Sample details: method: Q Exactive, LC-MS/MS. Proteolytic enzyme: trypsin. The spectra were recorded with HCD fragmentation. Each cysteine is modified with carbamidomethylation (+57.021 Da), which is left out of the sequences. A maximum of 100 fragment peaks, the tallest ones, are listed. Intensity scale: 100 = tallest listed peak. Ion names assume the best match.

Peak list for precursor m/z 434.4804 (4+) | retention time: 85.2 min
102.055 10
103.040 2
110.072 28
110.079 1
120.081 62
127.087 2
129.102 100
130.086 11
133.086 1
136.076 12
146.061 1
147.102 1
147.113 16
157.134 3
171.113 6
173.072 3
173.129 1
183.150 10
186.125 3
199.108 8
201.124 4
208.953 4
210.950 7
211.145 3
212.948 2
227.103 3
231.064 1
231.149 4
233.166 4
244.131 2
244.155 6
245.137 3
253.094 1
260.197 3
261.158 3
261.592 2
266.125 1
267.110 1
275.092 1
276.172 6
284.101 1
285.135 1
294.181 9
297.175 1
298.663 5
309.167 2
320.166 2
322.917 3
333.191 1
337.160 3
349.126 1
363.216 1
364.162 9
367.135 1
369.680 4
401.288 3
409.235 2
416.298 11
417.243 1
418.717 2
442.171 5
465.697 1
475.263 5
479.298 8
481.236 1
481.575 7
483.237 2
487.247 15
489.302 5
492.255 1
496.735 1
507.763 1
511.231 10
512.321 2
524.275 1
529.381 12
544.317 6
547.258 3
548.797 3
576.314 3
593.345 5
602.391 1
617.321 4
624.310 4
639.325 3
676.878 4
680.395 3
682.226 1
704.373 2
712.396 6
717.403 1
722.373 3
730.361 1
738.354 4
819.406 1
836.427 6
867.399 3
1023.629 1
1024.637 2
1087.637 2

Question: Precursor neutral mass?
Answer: Multiplying (m/z − 1.00728) by 4 gives a neutral mass of 1733.892 Da.

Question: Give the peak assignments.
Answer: y1 147.113 | y2 294.181 | y4 479.298 | y5 593.345 | y5++ 297.175 | y6 722.373 | y7 836.427 | y7++ 418.717 | y8++ 475.263 | y9++ 548.797 | y10++ 617.321 | y12++ 730.361 | y12+++ 487.247 | b2 276.172 | b5 639.325 | b5++ 320.166 | y1-H2O 129.102 | y1-NH3 130.086 | y5-NH3 576.314 | y6-H2O 704.373 | y7-NH3 819.406 | internal GKF 333.191 | internal PEH 364.162 | internal KPEH 492.255 | internal PEHF 511.231 | internal PEHFL 624.310 | internal PEHFLN 738.354 | imm E 102.055 | imm H 110.072 | imm F 120.081

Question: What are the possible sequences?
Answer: FKPEHFLNENGKFK
Confidence in the match: 0.99